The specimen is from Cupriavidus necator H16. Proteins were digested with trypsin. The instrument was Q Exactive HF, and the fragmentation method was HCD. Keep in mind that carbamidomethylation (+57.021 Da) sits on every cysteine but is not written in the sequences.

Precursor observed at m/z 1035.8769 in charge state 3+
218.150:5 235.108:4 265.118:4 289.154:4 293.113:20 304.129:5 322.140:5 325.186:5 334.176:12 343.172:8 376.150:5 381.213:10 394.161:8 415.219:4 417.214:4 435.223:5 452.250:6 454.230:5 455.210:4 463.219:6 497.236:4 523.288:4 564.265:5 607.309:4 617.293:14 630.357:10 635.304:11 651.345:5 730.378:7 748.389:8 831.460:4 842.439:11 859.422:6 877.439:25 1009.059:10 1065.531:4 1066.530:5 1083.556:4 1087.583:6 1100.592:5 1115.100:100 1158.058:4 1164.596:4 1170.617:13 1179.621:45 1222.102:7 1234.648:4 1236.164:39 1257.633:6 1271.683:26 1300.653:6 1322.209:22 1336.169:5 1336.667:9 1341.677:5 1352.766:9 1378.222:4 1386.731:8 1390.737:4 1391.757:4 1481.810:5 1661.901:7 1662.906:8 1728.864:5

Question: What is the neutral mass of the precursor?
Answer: 3104.609 Da, obtained as 3 × (m/z − 1.00728).

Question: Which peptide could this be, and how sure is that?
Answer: GLYETALEPDELITAVRFPIPEQAAYAK
ID confidence: very high, 99%

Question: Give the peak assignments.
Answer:
218.150,y2
235.108,internal-AY
265.118,internal-YE-CO
293.113,internal-YE
334.176,b3
376.150,internal-YET-H2O
381.213,y3
394.161,internal-YET
415.219,internal-ETAL
435.223,y4-NH3
452.250,y4
455.210,internal-LEPD
463.219,b4
497.236,internal-PEQAA
523.288,y5
564.265,b5
607.309,a6
617.293,b6-H2O
635.304,b6
651.345,y6
730.378,b7-H2O
748.389,b7
831.460,y15++
859.422,b8-H2O
877.439,b8
1009.059,y18++
1087.583,y10
1115.100,b20++
1170.617,y21-H2O++
1179.621,y21++
1234.648,y11
1236.164,y22++
1271.683,y23++
1322.209,y24++
1378.222,y25-NH3++
1386.731,y25++
1390.737,y12
1661.901,y15
1662.906,y15 iso1